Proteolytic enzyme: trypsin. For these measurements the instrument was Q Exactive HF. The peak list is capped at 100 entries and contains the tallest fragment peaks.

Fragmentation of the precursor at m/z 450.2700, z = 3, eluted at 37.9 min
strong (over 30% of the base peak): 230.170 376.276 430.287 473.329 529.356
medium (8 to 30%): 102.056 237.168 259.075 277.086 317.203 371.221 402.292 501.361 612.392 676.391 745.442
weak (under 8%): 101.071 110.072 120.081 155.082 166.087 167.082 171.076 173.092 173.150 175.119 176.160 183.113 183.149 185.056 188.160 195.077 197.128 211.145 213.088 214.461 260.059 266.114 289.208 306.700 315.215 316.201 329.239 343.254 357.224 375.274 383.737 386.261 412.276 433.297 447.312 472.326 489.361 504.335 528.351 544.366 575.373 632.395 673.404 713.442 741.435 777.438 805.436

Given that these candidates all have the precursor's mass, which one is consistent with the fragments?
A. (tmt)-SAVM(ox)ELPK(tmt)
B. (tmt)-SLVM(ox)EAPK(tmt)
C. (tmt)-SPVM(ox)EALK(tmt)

Result: B, (tmt)-SLVM(ox)EAPK(tmt).

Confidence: firm
Fragment assignments: 376.276 is y1, 473.329 is y2, 237.168 is y2^2+, 544.366 is y3, 673.404 is y4, 317.203 is b1, 430.287 is b2, 529.356 is b3, 676.391 is b4, 805.436 is b5, 412.276 is b2-18, 612.392 is b4-64, 741.435 is b5-64, 289.208 is a1, 402.292 is a2, 501.361 is a3, 777.438 is a5, 259.075 is internal-M(ox)E-18, 277.086 is internal-M(ox)E, 102.056 is imm(E), 230.170 is intact tag